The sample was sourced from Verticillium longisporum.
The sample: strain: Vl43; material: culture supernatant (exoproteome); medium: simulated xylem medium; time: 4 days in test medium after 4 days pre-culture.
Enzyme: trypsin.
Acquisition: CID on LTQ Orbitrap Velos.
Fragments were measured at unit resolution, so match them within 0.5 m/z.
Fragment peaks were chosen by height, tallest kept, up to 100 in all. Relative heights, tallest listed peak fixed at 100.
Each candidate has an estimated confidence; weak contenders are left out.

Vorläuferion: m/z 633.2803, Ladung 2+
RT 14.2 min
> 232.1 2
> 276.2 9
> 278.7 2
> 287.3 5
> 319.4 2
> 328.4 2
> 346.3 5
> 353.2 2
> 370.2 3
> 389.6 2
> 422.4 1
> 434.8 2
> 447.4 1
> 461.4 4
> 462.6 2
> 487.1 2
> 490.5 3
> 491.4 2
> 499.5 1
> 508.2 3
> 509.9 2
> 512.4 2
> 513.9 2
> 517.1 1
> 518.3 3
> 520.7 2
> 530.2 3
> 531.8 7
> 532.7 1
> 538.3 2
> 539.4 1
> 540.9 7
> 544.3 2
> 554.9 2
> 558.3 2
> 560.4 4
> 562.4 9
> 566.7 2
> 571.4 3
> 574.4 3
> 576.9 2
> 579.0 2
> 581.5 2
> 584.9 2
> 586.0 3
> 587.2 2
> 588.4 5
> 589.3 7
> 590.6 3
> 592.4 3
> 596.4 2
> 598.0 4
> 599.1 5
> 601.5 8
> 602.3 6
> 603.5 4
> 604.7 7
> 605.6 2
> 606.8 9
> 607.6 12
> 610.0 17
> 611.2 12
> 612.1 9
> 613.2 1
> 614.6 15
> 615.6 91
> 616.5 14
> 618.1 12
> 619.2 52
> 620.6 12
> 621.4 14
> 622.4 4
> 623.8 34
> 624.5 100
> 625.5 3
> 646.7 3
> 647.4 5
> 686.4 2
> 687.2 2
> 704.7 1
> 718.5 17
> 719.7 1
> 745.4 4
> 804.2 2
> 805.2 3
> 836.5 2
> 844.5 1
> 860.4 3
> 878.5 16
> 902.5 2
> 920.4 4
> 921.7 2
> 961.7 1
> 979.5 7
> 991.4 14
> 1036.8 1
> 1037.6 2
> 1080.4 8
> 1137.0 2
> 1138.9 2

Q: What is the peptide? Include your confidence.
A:
1. ANTTC[+57.0215]VGTDGNR (prob. 99%)

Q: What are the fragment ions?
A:
mz,ion
287.3,b3
346.3,y3
370.2,b4-H2O
461.4,y4
530.2,b5-H2O
562.4,y5
619.2,y6
624.5,prec-H2O 2+
647.4,b6
686.4,b7-H2O
718.5,y7
719.7,y7 iso1
860.4,y8-H2O
878.5,y8
902.5,b9-H2O
920.4,b9
979.5,y9